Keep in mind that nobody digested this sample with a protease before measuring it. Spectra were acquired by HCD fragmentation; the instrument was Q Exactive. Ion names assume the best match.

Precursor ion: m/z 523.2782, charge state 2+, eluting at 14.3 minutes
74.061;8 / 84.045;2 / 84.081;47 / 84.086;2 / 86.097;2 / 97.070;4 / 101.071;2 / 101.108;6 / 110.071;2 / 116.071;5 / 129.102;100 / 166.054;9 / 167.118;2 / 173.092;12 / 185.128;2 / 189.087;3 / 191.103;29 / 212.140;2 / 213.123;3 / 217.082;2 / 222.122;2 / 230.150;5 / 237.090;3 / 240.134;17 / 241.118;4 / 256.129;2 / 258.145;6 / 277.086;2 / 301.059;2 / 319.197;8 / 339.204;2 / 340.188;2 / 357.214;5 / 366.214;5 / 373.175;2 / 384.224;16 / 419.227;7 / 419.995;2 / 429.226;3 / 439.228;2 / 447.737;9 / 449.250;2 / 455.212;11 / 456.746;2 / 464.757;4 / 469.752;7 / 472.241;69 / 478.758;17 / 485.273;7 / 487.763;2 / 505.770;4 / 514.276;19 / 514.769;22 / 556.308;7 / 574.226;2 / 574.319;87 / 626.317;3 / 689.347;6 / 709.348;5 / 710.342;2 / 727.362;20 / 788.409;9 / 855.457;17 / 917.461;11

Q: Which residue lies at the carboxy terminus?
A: Alanine, written A.

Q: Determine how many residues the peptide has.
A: Residue count: 10.

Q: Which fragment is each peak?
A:
191.103  y2+
319.197  y3+
574.319  y6+
689.347  y7+
788.409  y8+
917.461  y9+
258.145  b2+
357.214  b3+
472.241  b4+
626.317  b6+
727.362  b7+
855.457  b8+
478.758  b9++
173.092  y2-H2O+
556.308  y6-H2O+
240.134  b2-H2O+
241.118  b2-NH3+
339.204  b3-H2O+
340.188  b3-NH3+
455.212  b4-NH3+
709.348  b7-H2O+
710.342  b7-NH3+
419.227  b8-H2O++
469.752  b9-H2O++
101.108  a1+
230.150  a2+
514.276  precursor-H2O++
514.769  precursor-NH3++
256.129  int(PGT)
384.224  int(PGTK)
485.273  int(PGTKT)
74.061  Imm-T
84.045  Imm-E-H2O
84.081  Imm-K-NH3

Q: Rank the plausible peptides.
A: {"KEVDPGTKTA": 0.99}

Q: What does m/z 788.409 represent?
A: You are looking at y8+ at m/z 788.409, which corresponds to the last 8 residues (VDPGTKTA), charge 1+.